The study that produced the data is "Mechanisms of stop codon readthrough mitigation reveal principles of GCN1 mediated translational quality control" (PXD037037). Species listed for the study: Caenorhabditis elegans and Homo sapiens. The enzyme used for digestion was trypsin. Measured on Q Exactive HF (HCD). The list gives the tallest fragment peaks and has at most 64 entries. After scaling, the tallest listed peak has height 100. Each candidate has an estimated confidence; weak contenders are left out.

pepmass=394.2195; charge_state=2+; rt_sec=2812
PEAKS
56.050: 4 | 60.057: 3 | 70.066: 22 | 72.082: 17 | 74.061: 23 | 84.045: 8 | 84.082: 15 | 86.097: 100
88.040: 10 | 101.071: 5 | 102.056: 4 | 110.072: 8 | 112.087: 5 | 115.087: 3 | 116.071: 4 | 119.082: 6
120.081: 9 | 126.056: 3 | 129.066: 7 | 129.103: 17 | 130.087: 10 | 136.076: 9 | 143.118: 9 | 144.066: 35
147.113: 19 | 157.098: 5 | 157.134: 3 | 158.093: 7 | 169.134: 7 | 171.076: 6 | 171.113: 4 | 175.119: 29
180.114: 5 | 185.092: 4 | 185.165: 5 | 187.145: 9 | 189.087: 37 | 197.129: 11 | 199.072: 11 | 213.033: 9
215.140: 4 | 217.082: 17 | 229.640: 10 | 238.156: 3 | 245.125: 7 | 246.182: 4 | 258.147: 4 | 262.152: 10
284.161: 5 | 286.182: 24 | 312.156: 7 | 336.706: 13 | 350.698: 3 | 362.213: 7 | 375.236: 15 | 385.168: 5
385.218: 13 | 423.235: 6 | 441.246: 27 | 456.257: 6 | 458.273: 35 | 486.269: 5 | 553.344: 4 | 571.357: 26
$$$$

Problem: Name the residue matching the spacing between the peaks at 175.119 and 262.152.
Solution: Peak-to-peak difference 87.033; matches serine (S), residue mass 87.032.

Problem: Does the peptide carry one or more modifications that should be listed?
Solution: No modifications to list.

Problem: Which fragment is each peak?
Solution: 86.097 -> immonium L/I; 189.087 -> a2; 458.273 -> y4; 175.119 -> y1; 441.246 -> y4-NH3; 571.357 -> y5; 286.182 -> y5++; 70.066 -> immonium P; 217.082 -> b2; 72.082 -> immonium V; 385.218 -> p-H2O++; 197.129 -> int(PV); 199.072 -> b2-H2O; 229.640 -> y4++; 262.152 -> y2; 84.045 -> immonium E-H2O; 169.134 -> int(PV-CO); 312.156 -> b3-H2O; 245.125 -> y2-NH3; 158.093 -> y1-NH3; 284.161 -> int(PVS); 112.087 -> immonium R-NH3; 553.344 -> y5-H2O; 102.056 -> a1

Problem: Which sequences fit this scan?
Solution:
- ESLPVSR (confidence 85%)

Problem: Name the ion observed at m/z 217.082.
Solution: That's b2 at m/z 217.082, in other words the first 2 residues (ES), charge 1+.

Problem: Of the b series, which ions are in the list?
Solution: b2.